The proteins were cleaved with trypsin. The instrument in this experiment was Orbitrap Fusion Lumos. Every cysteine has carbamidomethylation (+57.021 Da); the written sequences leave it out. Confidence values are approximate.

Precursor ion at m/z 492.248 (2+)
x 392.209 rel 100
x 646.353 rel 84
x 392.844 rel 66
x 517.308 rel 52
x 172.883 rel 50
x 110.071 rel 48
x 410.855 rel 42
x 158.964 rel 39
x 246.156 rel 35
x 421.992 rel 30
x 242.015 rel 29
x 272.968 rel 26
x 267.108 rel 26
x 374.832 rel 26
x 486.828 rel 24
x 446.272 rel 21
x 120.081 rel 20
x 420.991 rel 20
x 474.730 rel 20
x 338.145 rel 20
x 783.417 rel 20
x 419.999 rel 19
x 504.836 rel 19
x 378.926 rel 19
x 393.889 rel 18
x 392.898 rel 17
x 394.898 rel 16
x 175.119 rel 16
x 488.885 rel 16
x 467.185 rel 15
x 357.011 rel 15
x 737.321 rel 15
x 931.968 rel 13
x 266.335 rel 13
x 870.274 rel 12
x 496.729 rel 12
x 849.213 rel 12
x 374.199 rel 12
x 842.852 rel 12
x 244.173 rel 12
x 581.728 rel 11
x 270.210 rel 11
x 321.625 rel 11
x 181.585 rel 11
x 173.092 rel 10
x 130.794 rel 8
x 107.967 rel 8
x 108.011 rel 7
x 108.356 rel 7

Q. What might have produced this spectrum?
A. AEHEAALSR (99%)

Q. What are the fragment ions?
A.
175.119 y1
446.272 y4
517.308 y5
646.353 y6
783.417 y7
392.209 y7^2+
338.145 b3
467.185 b4
173.092 a2
110.071 immonium H

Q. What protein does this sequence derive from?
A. Plectin isoform X1 (plec.S, A0A8J1L4U2), residues 2938 to 2946 (shared; other genes: 3).